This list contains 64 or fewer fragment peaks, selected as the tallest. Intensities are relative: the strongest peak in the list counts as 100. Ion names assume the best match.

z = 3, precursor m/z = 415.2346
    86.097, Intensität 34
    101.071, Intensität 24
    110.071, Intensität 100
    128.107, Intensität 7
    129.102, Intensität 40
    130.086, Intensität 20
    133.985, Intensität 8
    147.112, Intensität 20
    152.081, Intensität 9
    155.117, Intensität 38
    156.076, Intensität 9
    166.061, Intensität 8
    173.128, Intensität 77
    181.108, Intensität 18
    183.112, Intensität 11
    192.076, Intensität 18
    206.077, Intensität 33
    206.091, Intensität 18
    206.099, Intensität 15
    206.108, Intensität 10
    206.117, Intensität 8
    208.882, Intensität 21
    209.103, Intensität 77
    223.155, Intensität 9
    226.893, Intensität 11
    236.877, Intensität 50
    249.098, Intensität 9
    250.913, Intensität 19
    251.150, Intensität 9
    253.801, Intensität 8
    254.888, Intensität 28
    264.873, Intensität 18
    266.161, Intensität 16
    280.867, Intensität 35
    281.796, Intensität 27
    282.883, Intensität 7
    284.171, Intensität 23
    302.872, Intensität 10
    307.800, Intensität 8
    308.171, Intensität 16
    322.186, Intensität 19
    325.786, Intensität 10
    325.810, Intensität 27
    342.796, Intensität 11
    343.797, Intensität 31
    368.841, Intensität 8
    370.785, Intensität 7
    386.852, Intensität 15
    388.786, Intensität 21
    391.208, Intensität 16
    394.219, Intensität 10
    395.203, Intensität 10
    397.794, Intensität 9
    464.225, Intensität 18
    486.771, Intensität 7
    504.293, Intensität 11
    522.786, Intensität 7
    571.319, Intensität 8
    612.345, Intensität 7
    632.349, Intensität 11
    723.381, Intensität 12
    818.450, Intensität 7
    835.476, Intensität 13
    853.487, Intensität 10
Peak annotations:
| m/z | ion |
|---|---|
| 147.112 | y1 +K |
| 284.171 | y2 +H |
| 612.345 | y5 +TVQ |
| 853.487 | y7 +IQ |
| 183.112 | b2 +T[-18.0106]V |
| 391.208 | b4 +AH |
| 504.293 | b5 +I |
| 632.349 | b6 +Q |
| 129.102 | y1-H2O |
| 130.086 | y1-NH3 |
| 266.161 | y2-H2O |
| 394.219 | y3-H2O |
| 395.203 | y3-NH3 |
| 723.381 | y6-NH3 |
| 835.476 | y7-H2O |
| 486.771 | y8-H2O++ |
| 522.786 | y9-NH3++ |
| 155.117 | a2 |
| 308.171 | internal VAH |
| 322.186 | internal AHI |
| 86.097 | imm L/I |
| 101.071 | imm Q |
| 110.071 | imm H |
Interpretation: T[-18.0106]VAHIQTVQHK - 80%; something unlisted - 20%

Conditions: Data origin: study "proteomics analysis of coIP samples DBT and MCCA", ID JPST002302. This sample is of Mus musculus origin. Recorded for this sample: genotype: wild type; treatment: IgG control pull-down. Digestion was done with trypsin. Measured on Q Exactive (HCD).